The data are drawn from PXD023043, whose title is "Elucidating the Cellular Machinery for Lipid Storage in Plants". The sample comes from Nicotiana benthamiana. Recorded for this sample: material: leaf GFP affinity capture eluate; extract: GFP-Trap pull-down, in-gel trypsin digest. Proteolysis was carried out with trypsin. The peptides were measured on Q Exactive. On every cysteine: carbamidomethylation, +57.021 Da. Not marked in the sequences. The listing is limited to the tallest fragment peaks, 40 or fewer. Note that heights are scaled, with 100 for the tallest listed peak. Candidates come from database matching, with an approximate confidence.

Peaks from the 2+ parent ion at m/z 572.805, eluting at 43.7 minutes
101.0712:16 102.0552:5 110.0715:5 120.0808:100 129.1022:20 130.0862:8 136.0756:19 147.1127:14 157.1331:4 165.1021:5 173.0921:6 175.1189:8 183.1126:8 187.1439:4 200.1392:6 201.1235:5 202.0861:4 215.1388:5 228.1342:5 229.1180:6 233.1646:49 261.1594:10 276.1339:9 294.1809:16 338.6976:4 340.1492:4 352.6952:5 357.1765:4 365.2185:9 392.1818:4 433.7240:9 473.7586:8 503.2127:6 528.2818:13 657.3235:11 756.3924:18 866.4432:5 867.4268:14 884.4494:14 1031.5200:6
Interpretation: LFQVEYAFK
Reliability: confident, 99%
Molecular formula: C57H81N11O14 | Backbone bonds with an ion: 8 of 8 | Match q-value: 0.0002 | Order not fixed by the main ion series: none
Identified fragments:
101.0712 16 Imm-Q
102.0552 5 Imm-E
110.0715 5 ?
120.0808 100 Imm-F
129.1022 20 y1-H2O
130.0862 8 y1-NH3
136.0756 19 Imm-Y
147.1127 14 y1
157.1331 4 ?
165.1021 5 ?
173.0921 6 ?
175.1189 8 ?
183.1126 8 ?
187.1439 4 ?
200.1392 6 internal-QV-CO
201.1235 5 internal-VE-CO
202.0861 4 ?
215.1388 5 ?
228.1342 5 internal-QV
229.1180 6 internal-VE
233.1646 49 a2
261.1594 10 b2
276.1339 9 internal-FQ
294.1809 16 y2
338.6976 4 ?
340.1492 4 ?
352.6952 5 ?
357.1765 4 internal-QVE
365.2185 9 y3
392.1818 4 internal-VEY
433.7240 9 y7-H2O++
473.7586 8 ?
503.2127 6 ?
528.2818 13 y4
657.3235 11 y5
756.3924 18 y6
866.4432 5 y7-H2O
867.4268 14 y7-NH3
884.4494 14 y7
1031.5200 6 y8